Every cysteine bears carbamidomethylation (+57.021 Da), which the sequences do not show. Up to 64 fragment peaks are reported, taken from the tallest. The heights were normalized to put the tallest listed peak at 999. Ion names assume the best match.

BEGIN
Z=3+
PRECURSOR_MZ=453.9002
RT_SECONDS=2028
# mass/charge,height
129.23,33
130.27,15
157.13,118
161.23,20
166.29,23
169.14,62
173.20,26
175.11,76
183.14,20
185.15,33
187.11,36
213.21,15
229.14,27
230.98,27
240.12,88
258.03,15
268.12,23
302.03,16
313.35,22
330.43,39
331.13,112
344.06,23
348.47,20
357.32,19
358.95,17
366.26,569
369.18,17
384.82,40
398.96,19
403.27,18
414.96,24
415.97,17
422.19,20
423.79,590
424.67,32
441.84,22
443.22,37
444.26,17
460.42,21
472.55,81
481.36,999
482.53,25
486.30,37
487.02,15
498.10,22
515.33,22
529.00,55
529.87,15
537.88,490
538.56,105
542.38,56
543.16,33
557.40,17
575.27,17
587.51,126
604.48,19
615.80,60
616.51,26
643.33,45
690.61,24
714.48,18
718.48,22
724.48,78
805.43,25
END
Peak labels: [(157.13, "y1-H2O"), (169.14, "b2-H2O"), (175.11, "y1"), (187.11, "b2"), (268.12, "b3-H2O"), (331.13, "y2"), (366.26, "y6 2+"), (423.79, "y7 2+"), (443.22, "y3-NH3"), (460.42, "y3"), (472.55, "y8-H2O 2+ or y8-NH3 2+"), (481.36, "y8 2+"), (515.33, "b10 2+"), (537.88, "y9 2+"), (587.51, "y10 2+"), (615.80, "y11 2+"), (643.33, "y5-NH3")]
Ranking: {"EGVLDDATVERR": "secure, 99%"}
Modified residues: none; Share of listed intensity explained: 72%; Bond coverage: 9 of 11; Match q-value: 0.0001; Measured neutral mass: 1358.679 Da

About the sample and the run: The biological material was derived from Methylorubrum extorquens PA1. The sample: strain: PA1; material: bacterial cells; setting: in planta (Arabidopsis thaliana phyllosphere). For digestion, trypsin was used. Spectra from Orbitrap Fusion, fragmentation method HCD. Fragment tolerance: 0.5 m/z.